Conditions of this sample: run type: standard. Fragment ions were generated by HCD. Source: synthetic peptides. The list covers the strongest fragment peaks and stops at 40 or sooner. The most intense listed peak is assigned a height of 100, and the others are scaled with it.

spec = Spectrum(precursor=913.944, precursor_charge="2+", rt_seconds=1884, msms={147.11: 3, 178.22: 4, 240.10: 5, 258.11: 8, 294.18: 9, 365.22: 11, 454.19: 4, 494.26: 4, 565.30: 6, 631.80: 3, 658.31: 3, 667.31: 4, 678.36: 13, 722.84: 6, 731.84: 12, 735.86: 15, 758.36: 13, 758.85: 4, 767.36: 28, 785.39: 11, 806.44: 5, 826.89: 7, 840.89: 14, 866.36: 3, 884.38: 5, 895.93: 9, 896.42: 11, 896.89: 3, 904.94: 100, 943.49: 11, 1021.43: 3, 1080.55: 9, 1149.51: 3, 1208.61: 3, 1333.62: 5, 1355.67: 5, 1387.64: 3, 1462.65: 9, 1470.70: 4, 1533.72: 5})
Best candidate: EQVDFQHHQLAEAFK (99%)
Mods: none
Matched intensity: 90%
Measured neutral mass: 1825.873 Da
Order taken from the database: E1-Q2
Explained peaks: 147.11: y1, 240.10: b2-H2O, 258.11: b2, 294.18: y2, 365.22: y3, 454.19: b4-H2O, 494.26: y4, 565.30: y5, 631.80: b10²⁺, 658.31: b11-H2O²⁺, 667.31: b11²⁺, 678.36: y11²⁺, 722.84: b12-H2O²⁺, 731.84: b12²⁺, 735.86: y12²⁺, 758.36: b13-H2O²⁺, 758.85: b13-NH3²⁺, 767.36: b13²⁺, 785.39: y13²⁺, 806.44: y7, 840.89: b14²⁺, 884.38: b7, 904.94: parent-H2O²⁺, 943.49: y8, 1021.43: b8, 1080.55: y9, 1149.51: b9, 1208.61: y10, 1333.62: b11, 1355.67: y11, 1462.65: b12, 1470.70: y12, 1533.72: b13